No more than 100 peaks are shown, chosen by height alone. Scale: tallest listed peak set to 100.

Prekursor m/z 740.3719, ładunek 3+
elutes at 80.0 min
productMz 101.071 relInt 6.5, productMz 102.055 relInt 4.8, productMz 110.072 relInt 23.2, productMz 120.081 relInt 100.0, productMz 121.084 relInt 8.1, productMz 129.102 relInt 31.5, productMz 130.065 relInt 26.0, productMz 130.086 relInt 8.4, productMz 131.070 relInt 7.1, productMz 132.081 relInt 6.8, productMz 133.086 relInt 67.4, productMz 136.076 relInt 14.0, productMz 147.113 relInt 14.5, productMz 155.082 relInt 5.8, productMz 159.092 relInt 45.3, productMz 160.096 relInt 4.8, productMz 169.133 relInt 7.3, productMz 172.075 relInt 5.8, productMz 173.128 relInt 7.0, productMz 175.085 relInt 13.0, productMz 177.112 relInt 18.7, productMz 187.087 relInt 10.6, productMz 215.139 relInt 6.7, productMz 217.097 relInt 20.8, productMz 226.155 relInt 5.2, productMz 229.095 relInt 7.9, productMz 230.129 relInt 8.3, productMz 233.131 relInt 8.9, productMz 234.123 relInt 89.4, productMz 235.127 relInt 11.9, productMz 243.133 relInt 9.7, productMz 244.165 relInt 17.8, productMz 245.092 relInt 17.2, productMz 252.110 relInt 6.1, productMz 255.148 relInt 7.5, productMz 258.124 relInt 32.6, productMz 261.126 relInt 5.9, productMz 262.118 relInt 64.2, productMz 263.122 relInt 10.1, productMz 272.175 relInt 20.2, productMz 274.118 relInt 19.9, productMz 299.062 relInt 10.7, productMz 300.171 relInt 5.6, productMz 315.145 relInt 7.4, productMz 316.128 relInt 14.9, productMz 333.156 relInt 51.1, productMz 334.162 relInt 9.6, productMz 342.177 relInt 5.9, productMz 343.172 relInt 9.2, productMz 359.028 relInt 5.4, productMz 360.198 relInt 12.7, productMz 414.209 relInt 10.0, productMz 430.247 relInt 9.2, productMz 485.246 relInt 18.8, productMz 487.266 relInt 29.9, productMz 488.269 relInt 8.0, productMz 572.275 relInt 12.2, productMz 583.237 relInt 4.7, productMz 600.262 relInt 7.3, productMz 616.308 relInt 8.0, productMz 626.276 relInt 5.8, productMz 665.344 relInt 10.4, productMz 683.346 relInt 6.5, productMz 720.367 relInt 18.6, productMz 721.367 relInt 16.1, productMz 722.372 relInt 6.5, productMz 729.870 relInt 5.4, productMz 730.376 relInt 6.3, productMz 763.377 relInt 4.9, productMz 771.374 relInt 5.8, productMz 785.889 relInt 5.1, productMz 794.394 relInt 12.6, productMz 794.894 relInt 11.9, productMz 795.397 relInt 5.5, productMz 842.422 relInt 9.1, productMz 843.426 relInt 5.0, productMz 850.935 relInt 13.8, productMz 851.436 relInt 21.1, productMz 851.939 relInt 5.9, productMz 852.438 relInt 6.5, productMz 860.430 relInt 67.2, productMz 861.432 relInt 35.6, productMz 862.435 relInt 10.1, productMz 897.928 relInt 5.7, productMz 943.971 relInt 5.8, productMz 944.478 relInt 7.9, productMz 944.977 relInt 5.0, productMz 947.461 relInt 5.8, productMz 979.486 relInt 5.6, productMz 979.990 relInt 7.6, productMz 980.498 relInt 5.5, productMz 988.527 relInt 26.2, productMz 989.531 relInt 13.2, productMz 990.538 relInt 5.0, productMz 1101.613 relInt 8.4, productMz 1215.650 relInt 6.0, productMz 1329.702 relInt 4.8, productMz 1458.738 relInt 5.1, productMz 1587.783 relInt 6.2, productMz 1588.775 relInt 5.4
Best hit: NFAWIEENNIKPFEGPWK, probability 0.95
Mods: none
Monoisotopic mass: 2218.0847 Da
Intensity explained: 67%
Backbone bonds with an ion: 15 of 17
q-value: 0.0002
From protein: Cytokine-like nuclear factor N-PAC (Ndf, Q8T079)
Location: 66-83
Taxon: Drosophila melanogaster
Order not fixed by the main ion series: N1-F2, P16-W17
Fragment matches: 147.113 (y1); 430.247 (y3); 487.266 (y4); 616.308 (y5); 763.377 (y6); 860.430 (y7); 988.527 (y8); 1101.613 (y9); 1215.650 (y10); 1329.702 (y11); 665.344 (y11²⁺); 1458.738 (y12); 729.870 (y12²⁺); 1587.783 (y13); 794.394 (y13²⁺); 850.935 (y14²⁺); 979.486 (y16²⁺); 262.118 (b2); 333.156 (b3); 129.102 (y1-H2O); 130.086 (y1-NH3); 842.422 (y7-H2O); 245.092 (b2-NH3); 315.145 (b3-H2O); 316.128 (b3-NH3); 234.123 (a2); 155.082 (int. GP); 215.139 (int. IE-CO); 226.155 (int. KP); 229.095 (int. NN); 230.129 (int. AW-CO); 243.133 (int. IE); 258.124 (int. AW); 272.175 (int. WI-CO); 300.171 (int. WI); 342.177 (int. NNI); 102.055 (imm E); 120.081 (imm F); 159.092 (imm W); 121.084 (imm F isotope); 160.096 (imm W isotope); 235.127 (a2 isotope); 263.122 (b2 isotope); 334.162 (b3 isotope); 488.269 (y4 isotope); 730.376 (y12²⁺ isotope); 794.894 (y13²⁺ isotope); 795.397 (y13²⁺ 2nd isotope); 843.426 (y7-H2O isotope); 851.436 (y14²⁺ isotope); 851.939 (y14²⁺ 2nd isotope); 852.438 (y14²⁺ 3rd isotope); 861.432 (y7 isotope); 862.435 (y7 2nd isotope); 979.990 (y16²⁺ isotope); 980.498 (y16²⁺ 2nd isotope); 989.531 (y8 isotope); 990.538 (y8 2nd isotope); 1588.775 (y13 isotope)

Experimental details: Biological source: Drosophila melanogaster. Digestion was done with trypsin. Run on Q Exactive, fragmented with HCD.